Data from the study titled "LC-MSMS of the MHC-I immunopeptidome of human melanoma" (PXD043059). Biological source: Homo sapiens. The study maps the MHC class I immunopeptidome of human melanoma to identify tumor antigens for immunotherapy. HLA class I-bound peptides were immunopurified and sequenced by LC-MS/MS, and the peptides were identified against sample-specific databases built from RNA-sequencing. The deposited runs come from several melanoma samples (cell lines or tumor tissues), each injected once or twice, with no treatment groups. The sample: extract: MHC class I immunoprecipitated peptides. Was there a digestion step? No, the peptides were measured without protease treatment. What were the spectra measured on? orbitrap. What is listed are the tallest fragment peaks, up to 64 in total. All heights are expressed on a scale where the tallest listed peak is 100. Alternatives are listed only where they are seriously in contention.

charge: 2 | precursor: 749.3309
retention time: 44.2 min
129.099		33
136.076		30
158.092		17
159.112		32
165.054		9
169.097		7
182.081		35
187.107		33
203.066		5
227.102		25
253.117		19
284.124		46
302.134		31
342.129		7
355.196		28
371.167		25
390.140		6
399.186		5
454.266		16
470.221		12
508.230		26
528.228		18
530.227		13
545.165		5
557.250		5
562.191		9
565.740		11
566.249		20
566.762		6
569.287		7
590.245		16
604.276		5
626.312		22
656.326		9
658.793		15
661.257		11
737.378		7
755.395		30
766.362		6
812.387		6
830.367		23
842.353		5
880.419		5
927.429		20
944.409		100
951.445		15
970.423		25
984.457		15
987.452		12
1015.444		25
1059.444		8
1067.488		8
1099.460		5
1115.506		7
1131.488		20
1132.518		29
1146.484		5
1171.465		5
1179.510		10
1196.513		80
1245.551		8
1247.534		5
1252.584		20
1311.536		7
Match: VSDPEKVGDGM[+15.9949]NAY
Match probability: 0.99
Formula: C62H96N16O25S
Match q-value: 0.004
Taxon: Homo sapiens
Measured neutral mass: 1496.647 Da
Residues whose order the peaks leave open: V1-S2, G8-D9
Ion assignments: y1 (182.08) | y2 (253.12) | y9 (970.42) | y10 (1099.46) | y11 (1196.51) | y12 (1311.54) | b2 (187.11) | b3 (302.13) | b4 (399.19) | b5 (528.23) | b6 (656.33) | b7 (755.40) | b9 (927.43) | b10 (984.46) | b11 (1131.49) | b11^2 (566.25) | b12 (1245.55) | b13^2 (658.79) | y11-64 (1132.52) | y11-17 (1179.51) | y11-17^2 (590.25) | b2-18 (169.10) | b3-18 (284.12) | b7-18 (737.38) | b11-18^2 (557.25) | a2 (159.11) | internal-SD (203.07) | internal-PE (227.10) | internal-DPE (342.13) | internal-PEK (355.20) | internal-GM[+15.9949]NA (390.14) | internal-PEKV (454.27) | internal-DPEK (470.22) | internal-PEKVGD (626.31) | Y immonium (136.08)